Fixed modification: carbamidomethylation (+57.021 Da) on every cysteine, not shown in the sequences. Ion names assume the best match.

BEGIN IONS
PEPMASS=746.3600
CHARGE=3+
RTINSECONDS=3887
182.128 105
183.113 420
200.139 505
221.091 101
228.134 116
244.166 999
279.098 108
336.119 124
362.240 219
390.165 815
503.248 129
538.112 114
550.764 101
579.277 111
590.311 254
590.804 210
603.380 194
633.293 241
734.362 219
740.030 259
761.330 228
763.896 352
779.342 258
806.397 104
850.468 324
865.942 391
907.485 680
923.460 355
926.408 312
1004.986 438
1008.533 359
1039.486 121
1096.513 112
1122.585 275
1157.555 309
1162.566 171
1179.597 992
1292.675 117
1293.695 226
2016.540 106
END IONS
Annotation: {"y3": 362.240, "y7": 850.468, "y8": 907.485, "y9": 1008.533, "y10": 1122.585, "y11": 1179.597, "y11++": 590.311, "y12": 1292.675, "y14++": 763.896, "y16++": 865.942, "y17++": 923.460, "y18++": 1004.986, "b2": 228.134, "y11-NH3": 1162.566, "b7-H2O": 779.342, "b8-H2O": 926.408, "b9-H2O": 1039.486, "b10-H2O": 1096.513, "a2": 200.139, "parent-H2O+++": 740.030, "YD internal": 279.098, "YDG internal": 336.119, "PYE internal": 390.165}
Leading candidate: QVYDGFSFIGNTGPYEVSKK isolated at M+1
ID confidence: strong
PTMs: none | Calculated mass: 2235.0848 Da | Protein's organism: Homo sapiens

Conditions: Species: Homo sapiens. Sample conditions: material: exosomes (extracellular vesicles) from AML blasts; clinical group: acute myeloid leukemia; method: LC-MS/MS, Q Exactive. Protease for the digest: trypsin. Precursors were fragmented using HCD.